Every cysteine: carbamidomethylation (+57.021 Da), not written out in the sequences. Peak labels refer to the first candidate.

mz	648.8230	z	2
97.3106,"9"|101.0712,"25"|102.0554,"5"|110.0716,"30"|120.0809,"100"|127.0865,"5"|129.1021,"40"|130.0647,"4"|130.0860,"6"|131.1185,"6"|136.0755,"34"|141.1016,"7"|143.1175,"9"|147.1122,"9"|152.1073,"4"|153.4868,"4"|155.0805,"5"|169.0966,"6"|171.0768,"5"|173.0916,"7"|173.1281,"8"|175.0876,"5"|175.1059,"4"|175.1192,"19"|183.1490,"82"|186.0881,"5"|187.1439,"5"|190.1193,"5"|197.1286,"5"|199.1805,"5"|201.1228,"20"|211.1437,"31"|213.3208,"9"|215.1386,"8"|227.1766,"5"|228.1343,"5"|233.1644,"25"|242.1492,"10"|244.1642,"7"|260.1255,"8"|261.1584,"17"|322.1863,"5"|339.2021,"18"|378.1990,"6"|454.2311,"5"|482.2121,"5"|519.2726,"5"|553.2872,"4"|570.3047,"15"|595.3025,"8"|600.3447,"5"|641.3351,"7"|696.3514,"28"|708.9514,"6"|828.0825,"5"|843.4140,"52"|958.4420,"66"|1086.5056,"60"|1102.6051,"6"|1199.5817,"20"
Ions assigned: 175.1192 [y1+]; 322.1863 [y2+]; 482.2121 [y3+]; 595.3025 [y4+]; 696.3514 [y5+]; 843.4140 [y6+]; 958.4420 [y7+]; 1086.5056 [y8+]; 1199.5817 [y9+]; 211.1437 [b2+]; 339.2021 [b3+]; 454.2311 [b4+]; 183.1490 [a2+]; 187.1439 [internal-TL-CO]; 197.1286 [internal-TL-H2O]; 215.1386 [internal-TL]; 242.1492 [internal-LQ]; 101.0712 [imm(Q)]; 120.0809 [imm(F)]
Candidate sequences:
1. PLQN(+0.98)FTLCFR | 0.99
Monoisotopic mass: 1295.6332 Da
Precursor error: -1.4 ppm
Explained intensity: 59%
Protein match: Serum amyloid P-component (APCS, P02743)
Location: 48-57
Precursor neutral mass: 1295.631 Da
Order not shown by the fragments: none

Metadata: Organism(s): Homo sapiens. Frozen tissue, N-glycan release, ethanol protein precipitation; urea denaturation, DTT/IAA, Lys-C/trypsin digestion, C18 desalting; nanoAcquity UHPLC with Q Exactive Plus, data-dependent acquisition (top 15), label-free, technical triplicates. Conditions of this sample: material: lung tissue; clinical group: adjacent non-malignant lung tissue; method: nanoLC-MS/MS, Q Exactive Plus, data-dependent, label-free. The protease used was trypsin. The experiment used HCD for fragmentation.